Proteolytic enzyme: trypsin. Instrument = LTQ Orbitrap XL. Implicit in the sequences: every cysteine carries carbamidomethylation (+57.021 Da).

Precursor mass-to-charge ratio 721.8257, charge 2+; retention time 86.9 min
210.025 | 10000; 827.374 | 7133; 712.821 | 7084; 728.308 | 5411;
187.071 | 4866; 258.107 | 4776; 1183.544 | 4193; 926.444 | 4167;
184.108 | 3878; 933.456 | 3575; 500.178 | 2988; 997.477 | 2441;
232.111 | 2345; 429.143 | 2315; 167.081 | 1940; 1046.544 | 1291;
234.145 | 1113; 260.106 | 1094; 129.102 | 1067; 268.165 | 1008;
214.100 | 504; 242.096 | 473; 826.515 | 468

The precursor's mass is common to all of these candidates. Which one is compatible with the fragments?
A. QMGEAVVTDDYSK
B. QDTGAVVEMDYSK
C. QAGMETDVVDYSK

Answer: A
The b and y ions that match come to 7 for A, 1 for B and 2 for C.

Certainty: 99%
Peak labels: y1-H2O at 129.10 | internal GE at 187.07 | a2 at 232.11 | y2 at 234.15 | b2-H2O at 242.10 | internal GEA at 258.11 | b2 at 260.11 | b4-NH3 at 429.14 | b5-NH3 at 500.18 | parent-H2O(2+) at 712.82 | y6 at 728.31 | y7 at 827.37 | y8 at 926.44 | y9 at 997.48 | y11 at 1183.54